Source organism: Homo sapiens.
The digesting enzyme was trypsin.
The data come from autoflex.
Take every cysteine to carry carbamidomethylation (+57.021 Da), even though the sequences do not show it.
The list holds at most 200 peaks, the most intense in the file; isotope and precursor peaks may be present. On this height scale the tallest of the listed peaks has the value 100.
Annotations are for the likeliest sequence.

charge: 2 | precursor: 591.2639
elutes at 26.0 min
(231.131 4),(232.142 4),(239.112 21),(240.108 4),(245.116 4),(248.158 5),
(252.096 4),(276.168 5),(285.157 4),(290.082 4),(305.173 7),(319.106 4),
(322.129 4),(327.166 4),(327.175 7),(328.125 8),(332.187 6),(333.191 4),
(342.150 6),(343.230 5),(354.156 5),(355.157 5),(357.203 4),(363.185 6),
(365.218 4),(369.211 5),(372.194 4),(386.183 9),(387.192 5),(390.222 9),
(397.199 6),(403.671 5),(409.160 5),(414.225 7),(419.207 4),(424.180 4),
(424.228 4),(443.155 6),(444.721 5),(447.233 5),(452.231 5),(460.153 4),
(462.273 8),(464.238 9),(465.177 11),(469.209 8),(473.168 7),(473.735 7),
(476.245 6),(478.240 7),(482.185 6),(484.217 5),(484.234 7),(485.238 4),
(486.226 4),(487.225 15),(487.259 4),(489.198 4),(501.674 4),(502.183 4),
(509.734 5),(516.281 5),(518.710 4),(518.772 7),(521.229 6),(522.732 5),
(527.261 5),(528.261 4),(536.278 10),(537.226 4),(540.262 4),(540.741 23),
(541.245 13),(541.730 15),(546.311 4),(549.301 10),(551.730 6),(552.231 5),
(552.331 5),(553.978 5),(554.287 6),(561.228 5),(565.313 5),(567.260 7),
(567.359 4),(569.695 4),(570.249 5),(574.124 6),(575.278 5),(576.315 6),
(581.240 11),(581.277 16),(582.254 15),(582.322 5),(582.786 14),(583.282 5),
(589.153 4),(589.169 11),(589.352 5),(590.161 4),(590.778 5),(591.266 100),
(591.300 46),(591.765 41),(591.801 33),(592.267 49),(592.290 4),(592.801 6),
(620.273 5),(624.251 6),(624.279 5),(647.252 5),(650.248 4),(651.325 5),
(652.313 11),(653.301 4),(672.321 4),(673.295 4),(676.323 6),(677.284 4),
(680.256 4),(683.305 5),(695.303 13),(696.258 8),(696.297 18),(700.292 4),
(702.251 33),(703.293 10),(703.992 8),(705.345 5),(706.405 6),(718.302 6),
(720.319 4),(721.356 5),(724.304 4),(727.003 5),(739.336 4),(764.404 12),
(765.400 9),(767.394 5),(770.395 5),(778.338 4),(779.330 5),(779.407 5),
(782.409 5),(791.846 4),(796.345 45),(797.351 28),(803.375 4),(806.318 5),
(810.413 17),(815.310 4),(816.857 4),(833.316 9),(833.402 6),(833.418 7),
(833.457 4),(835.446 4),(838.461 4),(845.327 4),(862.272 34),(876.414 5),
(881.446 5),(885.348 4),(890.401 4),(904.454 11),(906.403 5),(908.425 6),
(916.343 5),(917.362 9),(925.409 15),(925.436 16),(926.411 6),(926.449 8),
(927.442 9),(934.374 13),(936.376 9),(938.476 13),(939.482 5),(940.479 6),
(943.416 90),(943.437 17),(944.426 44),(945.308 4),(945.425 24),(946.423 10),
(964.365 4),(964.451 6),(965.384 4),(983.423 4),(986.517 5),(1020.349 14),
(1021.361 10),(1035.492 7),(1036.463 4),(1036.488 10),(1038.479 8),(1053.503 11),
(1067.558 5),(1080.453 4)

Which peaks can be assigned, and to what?
591.27: p 2+, 943.42: y8, 592.27: p 2+ 2nd isotope, 796.35: y7, 944.43: y8 isotope, 591.77: p 2+ isotope, 797.35: y7 isotope, 945.43: y8 2nd isotope, 540.74: y9 2+, 239.11: b2, 582.25: p-H2O 2+, 487.23: b4, 925.41: y8-H2O, 695.30: y6, 934.37: b8, 541.25: y9 2+ isotope, 946.42: y8 3rd isotope, 386.18: b3, 464.24: y4, 469.21: b4-H2O, 926.41: y8-H2O isotope, 718.30: b6, 363.19: y3, 779.33: y7-NH3, 248.16: y2, 916.34: b8-H2O, 647.25: b5, 700.29: b6-H2O, 231.13: y2-NH3, 778.34: y7-H2O, 677.28: y6-H2O

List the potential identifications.
THFTCATDTK, probability 99%

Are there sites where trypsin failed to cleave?
Count: 0.